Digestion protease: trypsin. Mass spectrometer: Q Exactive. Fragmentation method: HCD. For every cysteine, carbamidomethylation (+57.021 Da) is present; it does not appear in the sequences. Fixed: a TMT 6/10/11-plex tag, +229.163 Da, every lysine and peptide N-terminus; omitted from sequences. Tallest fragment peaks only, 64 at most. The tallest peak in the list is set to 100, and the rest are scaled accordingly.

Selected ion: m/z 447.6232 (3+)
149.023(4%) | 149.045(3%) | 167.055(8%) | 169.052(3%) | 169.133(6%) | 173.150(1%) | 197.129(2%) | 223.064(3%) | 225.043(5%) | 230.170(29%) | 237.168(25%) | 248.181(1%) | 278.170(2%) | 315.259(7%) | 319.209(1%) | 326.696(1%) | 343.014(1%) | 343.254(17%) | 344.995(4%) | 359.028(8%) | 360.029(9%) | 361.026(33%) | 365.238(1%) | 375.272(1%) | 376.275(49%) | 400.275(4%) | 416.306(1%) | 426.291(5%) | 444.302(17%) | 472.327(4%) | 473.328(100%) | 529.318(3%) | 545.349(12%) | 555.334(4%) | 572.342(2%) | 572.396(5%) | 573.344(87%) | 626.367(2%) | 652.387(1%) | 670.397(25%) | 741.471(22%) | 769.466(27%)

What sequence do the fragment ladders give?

Since the precursor at m/z 447.6232 has charge 3+, its neutral mass is 1339.848 Da.

y series read C-terminus first; origin at water plus a proton (19.018):
y1 376.275: +357.257 = K(+229.16)
y2 473.328: +97.053 = P
y3 572.396: +99.068 = V
Step from the last y ion to MH+: 768.46 = an unread stretch

Here is the b series, read from the N-terminus and starting from a proton (1.007):
b1 343.254: +342.247 = L/I with the terminal +229.16
b2 444.302: +101.048 = T
b3 573.344: +129.042 = E
b4 670.397: +97.053 = P
b5 769.466: +99.069 = V
Step from the last b ion to MH+ less water: 553.38 = an unread stretch

The matching peptide is LTEPVVPK; 1339.848 Da is its calculated mass. The mass differences alone cannot distinguish L from I.

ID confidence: almost certain
Identified fragments:
int PV-CO: 169.133
int PV: 197.129
cleaved tag: 230.170
y(2)++: 237.168
a(1)+: 315.259
b(1)+: 343.254
y(1)+: 376.275
a(2)+: 416.306
b(2)-H2O+: 426.291
b(2)+: 444.302
y(2)+: 473.328
a(3)+: 545.349
b(3)-H2O+: 555.334
y(3)+: 572.396
b(3)+: 573.344
b(4)-H2O+: 652.387
b(4)+: 670.397
a(5)+: 741.471
b(5)+: 769.466